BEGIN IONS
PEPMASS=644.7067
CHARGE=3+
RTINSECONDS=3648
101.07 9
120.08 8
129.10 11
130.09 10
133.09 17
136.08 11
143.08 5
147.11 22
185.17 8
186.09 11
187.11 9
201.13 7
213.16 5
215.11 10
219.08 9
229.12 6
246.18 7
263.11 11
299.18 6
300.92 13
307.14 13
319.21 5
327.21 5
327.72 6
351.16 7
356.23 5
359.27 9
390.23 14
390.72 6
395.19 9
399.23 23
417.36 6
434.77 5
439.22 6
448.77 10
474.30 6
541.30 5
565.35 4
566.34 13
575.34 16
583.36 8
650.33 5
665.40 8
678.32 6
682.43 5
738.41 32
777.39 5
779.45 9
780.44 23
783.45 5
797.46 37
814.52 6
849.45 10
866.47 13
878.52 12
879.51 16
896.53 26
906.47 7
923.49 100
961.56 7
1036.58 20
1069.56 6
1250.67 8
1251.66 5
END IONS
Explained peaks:
* 923.49 = y8
* 797.46 = b7
* 738.41 = y6
* 896.53 = b8
* 399.23 = b7(2+)
* 780.44 = b7-NH3
* 147.11 = y1
* 1036.58 = y9
* 575.34 = y5
* 879.51 = b8-NH3
* 390.23 = b7-H2O(2+)
* 866.47 = y7
* 566.34 = b5-NH3
* 878.52 = b8-H2O
* 136.08 = immonium Y
* 129.10 = y1-H2O
* 186.09 = internal-GQ
* 215.11 = internal-VD
* 130.09 = y1-NH3
* 448.77 = b8(2+)
* 101.07 = a1
* 359.27 = y3
* 779.45 = b7-H2O
* 187.11 = internal-VD-CO
* 120.08 = b2-H2O(2+)
* 583.36 = b5
* 1250.67 = y11
* 185.17 = internal-IV-CO
* 665.40 = b6-NH3
* 246.18 = y2
* 201.13 = internal-DL-CO
* 906.47 = y8-NH3
* 474.30 = y4
* 390.72 = b7-NH3(2+)
* 299.18 = internal-IGQ
* 229.12 = internal-DL
* 356.23 = b3
* 682.43 = b6
* 213.16 = internal-IV
* 327.21 = internal-VNI
* 565.35 = b5-H2O
Best candidate: QKVNIVDVIGQYTDLVK
Estimated probability: 99%
Modified residues: none
Formula: C87H146N22O27
Calculated monoisotopic mass: 1931.0728 Da
Error: +13.2 ppm
Measured neutral mass: 1931.098 Da
Residues whose order the peaks leave open: Q1-V3, N4-I5

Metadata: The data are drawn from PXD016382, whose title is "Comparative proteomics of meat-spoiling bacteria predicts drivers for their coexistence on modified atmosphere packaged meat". Experimental condition: material: bacterial cells; medium: meat simulation medium; time: exponential growth phase. Proteolytic enzyme: trypsin. Mass spectrometer: Q Exactive HF-X. Fragmentation method: HCD.